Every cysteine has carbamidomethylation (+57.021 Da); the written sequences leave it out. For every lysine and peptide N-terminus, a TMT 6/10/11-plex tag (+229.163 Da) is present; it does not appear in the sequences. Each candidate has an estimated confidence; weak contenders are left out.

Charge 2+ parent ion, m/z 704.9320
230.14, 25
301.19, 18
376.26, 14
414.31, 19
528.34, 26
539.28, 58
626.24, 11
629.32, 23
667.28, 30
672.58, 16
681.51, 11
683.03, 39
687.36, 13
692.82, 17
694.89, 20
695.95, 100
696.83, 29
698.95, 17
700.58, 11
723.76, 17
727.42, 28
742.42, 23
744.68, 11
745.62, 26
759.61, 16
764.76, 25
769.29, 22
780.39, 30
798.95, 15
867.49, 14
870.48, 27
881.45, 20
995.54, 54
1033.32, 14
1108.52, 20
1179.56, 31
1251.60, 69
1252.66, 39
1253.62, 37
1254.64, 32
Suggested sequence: ALNTLQYK (confidence 99%)
Chemical formula: C59[13C]8H111N13[15N]2O17
Calculated monoisotopic mass: 1407.8491 Da
Matched intensity: 43%
Cleavages seen: 7 of 7
Protein's organism: Homo sapiens
Observed mass: 1407.849 Da
Residues whose order the peaks leave open: none
Fragment ions: 301.19 = b1+ | 376.26 = y1+ | 414.31 = b2+ | 528.34 = b3+ | 539.28 = y2+ | 629.32 = b4+ | 667.28 = y3+ | 695.95 = precursor-H2O++ | 742.42 = b5+ | 780.39 = y4+ | 870.48 = b6+ | 881.45 = y5+ | 995.54 = y6+ | 1108.52 = y7+

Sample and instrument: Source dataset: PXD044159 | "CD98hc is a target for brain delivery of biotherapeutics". The sample comes from Homo sapiens. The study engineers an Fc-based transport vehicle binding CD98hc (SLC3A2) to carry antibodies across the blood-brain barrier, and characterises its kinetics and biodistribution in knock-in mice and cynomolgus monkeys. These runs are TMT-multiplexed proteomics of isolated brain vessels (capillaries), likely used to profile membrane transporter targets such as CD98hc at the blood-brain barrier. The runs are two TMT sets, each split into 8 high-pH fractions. The digesting enzyme was trypsin. Acquired on Orbitrap Fusion with CID. Fragment m/z values are accurate only to about 0.5.